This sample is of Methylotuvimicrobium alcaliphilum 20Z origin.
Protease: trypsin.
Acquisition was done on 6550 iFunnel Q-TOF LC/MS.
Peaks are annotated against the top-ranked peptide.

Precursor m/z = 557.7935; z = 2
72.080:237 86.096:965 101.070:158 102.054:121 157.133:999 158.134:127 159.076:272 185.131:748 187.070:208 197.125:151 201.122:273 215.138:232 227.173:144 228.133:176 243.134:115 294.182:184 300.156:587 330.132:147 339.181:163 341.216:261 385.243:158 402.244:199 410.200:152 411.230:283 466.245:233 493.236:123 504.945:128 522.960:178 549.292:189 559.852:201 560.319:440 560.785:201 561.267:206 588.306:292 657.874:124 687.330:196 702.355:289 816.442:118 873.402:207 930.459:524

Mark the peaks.
| m/z | ion |
|---|---|
| 402.244 | y3 |
| 588.306 | y5 |
| 702.355 | y6 |
| 930.459 | y8 |
| 185.131 | b2 |
| 300.156 | b3 |
| 157.133 | a2 |
| 549.292 | precursor-NH3^2 |
| 159.076 | int. GE-CO |
| 187.070 | int. GE |
| 215.138 | int. EI-CO |
| 228.133 | int. LN |
| 243.134 | int. EI |
| 86.096 | immonium L/I |
| 102.054 | immonium E |

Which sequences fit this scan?
AIDLNGEINR
Confidence in the match: 0.99